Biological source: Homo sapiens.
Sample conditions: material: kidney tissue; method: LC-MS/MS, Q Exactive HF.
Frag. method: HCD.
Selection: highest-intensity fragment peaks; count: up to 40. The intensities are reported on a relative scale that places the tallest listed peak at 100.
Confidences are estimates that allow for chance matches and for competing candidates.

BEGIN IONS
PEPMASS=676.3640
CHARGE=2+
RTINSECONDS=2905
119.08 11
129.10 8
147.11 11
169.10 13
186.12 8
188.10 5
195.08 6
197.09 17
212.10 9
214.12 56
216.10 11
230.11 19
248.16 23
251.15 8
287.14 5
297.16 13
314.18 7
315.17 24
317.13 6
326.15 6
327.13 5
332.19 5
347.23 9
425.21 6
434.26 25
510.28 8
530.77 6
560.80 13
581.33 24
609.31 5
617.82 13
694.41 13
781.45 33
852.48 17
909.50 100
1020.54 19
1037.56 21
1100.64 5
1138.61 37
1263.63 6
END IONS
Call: VNTQGASLFSVTK [0.99]
Modified residues: none
Formula: C59H98N16O20
Error: -0.7 ppm
Matched intensity: 86%
Organism: Homo sapiens
Residues the ladder does not order: V1-N2
Annotated peaks:
y9+	909.50
b2+	214.12
y11+	1138.61
y7+	781.45
y4+	434.26
y5+	581.33
b3+	315.17
y2+	248.16
y10+	1037.56
y10-NH3+	1020.54
internal TQ	230.11
b2-NH3+	197.09
y8+	852.48
y11-H2O++	560.80
b3-H2O+	297.16
y12-H2O++	617.82
y6+	694.41
y1+	147.11
internal NT	216.10
internal TQ-H2O	212.10
y3+	347.23
y1-H2O+	129.10
a2+	186.12
y10-H2O++	510.28
b4-H2O+	425.21
internal TQG	287.14
internal NT-CO	188.10